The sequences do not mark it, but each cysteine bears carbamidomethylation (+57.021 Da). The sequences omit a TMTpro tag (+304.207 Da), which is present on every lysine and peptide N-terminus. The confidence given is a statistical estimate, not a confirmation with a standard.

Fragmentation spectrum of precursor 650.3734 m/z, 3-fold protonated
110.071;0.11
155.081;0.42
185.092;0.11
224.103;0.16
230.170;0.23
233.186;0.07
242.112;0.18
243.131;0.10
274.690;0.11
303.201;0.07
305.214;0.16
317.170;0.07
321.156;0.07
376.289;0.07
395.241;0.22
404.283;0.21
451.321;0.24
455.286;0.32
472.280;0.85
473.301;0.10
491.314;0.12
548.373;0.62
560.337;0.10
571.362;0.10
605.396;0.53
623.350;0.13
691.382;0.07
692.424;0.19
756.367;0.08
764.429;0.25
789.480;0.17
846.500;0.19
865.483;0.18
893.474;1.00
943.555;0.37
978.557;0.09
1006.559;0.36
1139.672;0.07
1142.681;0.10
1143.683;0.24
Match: VSCLEIPGPSGPK, probability 0.99
Modified residues: only the fixed ones
Precursor error: +1.8 ppm
Intensity explained: 80%
Cleavages seen: 11 of 12
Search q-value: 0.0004
Taxon: Homo sapiens
Interpreted peaks: 155.081 (int PG); 185.092 (int PS); 224.103 (int GPS-H2O); 242.112 (int GPS); 274.690 (y_2(2+)); 303.201 (y_3(2+)); 305.214 (cleaved tag); 376.289 (a_1); 395.241 (y_5(2+)); 404.283 (b_1); 451.321 (y_1); 472.280 (y_7(2+)); 473.301 (b_2-H2O); 491.314 (b_2); 548.373 (y_2); 605.396 (y_3); 623.350 (a_3); 692.424 (y_4); 764.429 (b_4); 789.480 (y_5); 846.500 (y_6); 865.483 (a_5); 893.474 (b_5); 943.555 (y_7); 978.557 (a_6); 1006.559 (b_6)

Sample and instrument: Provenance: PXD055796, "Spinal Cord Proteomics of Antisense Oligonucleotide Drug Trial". The sample was sourced from Homo sapiens. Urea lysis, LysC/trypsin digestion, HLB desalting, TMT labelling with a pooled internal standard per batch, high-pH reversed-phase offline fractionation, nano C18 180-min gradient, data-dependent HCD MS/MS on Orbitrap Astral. Sample details: run type: fraction series; material: spinal cord tissue; extract: high-pH reversed-phase peptide fraction; fraction: 05. Proteins were subjected to digestion with trypsin. Precursors were fragmented using HCD; instrument: Orbitrap Astral.